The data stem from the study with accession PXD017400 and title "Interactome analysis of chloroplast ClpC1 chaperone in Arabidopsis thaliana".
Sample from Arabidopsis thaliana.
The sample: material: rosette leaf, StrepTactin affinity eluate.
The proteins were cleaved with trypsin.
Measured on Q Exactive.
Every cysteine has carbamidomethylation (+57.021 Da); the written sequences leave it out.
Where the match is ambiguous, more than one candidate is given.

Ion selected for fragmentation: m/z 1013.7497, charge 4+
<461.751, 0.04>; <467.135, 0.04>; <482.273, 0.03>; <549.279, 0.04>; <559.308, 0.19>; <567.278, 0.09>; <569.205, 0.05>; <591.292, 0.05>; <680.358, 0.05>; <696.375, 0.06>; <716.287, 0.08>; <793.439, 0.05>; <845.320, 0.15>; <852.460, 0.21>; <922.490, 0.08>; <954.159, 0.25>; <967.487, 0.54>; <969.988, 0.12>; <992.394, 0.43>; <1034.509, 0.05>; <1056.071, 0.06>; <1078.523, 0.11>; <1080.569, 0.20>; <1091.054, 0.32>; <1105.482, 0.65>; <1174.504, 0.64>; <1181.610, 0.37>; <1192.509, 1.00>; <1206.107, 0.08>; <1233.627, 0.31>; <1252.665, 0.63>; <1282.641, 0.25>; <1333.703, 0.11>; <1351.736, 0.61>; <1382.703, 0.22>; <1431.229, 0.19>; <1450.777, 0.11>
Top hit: DVGCHFEFISPPTVGDLLESSADQVVATLN[+0.9840]GVHPDSIK
Est. probability: 99%
PTMs: deamidation on N30
Calculated mass: 4050.9521 Da
Cleavages seen: 20 of 37
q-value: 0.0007
Peak labels:
y5 559.308
int PPTVGD 567.278
b5 569.205
y6 696.375
b6 716.287
b7 845.320
y8 852.460
y28(3+) 954.159
y9 967.487
y19(2+) 969.988
b8 992.394
y20(2+) 1034.509
y10 1080.569
y21(2+) 1091.054
b9 1105.482
b10-H2O 1174.504
y11 1181.610
b10 1192.509
y24(2+) 1233.627
y12 1252.665
y26(2+) 1333.703
y13 1351.736
y14 1450.777